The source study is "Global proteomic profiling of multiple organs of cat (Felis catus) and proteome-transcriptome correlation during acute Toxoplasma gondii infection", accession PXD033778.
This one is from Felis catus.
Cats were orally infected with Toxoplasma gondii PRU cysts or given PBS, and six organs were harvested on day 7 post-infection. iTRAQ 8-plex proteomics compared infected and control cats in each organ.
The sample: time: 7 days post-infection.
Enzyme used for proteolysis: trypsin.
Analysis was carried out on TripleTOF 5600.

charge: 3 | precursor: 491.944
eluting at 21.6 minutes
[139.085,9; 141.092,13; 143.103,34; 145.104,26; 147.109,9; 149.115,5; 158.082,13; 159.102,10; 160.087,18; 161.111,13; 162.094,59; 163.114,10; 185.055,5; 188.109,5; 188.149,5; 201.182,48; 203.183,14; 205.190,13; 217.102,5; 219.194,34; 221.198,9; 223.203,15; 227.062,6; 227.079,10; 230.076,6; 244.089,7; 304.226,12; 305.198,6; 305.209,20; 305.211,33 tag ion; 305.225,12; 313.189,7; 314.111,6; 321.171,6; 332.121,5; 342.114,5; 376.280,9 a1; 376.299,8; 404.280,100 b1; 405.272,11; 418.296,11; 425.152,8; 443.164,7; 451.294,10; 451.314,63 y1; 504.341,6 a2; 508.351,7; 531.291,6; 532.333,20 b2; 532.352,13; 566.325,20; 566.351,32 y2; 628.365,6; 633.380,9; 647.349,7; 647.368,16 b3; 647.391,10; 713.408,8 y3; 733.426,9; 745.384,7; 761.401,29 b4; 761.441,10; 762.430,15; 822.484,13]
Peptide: (itraq8)-VQDNFDK(itraq8)
Reliability: confident, 99%
Share of listed intensity explained: 32%
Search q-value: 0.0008
Precursor neutral mass: 1472.810 Da
Order not shown by the fragments: none